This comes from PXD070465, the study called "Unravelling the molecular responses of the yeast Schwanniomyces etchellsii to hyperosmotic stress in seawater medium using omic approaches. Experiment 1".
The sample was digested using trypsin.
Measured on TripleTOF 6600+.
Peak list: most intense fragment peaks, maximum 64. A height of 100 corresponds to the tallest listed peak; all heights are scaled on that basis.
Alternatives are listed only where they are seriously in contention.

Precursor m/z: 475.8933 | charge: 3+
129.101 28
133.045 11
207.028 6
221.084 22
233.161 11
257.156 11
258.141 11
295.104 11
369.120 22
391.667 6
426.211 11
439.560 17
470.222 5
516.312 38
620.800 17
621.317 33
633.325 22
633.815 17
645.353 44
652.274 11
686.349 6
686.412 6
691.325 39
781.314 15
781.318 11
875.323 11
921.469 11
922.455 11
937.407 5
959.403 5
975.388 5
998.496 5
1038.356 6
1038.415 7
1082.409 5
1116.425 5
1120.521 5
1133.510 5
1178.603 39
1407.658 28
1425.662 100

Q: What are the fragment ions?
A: 1425.662 (precursor), 645.353 (y5), 1178.603 (y9), 516.312 (y4), 129.101 (y1-H2O), 633.325 (y10^2), 133.045 (a1), 258.141 (y2-NH3), 652.274 (b5), 781.318 (b6), 921.469 (y7), 1038.415 (b8), 470.222 (precursor-NH3^3)

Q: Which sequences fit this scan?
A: C[Carbamidomethyl]SEKFEEQIQK (confidence 99%)

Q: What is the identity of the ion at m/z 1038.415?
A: The peak at m/z 1038.415 is b8: the first 8 residues (CSEKFEEQ), charge 1+.

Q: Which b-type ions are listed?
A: b5, b6 and b8.

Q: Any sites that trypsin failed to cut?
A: The number of missed sites is 1: after K4.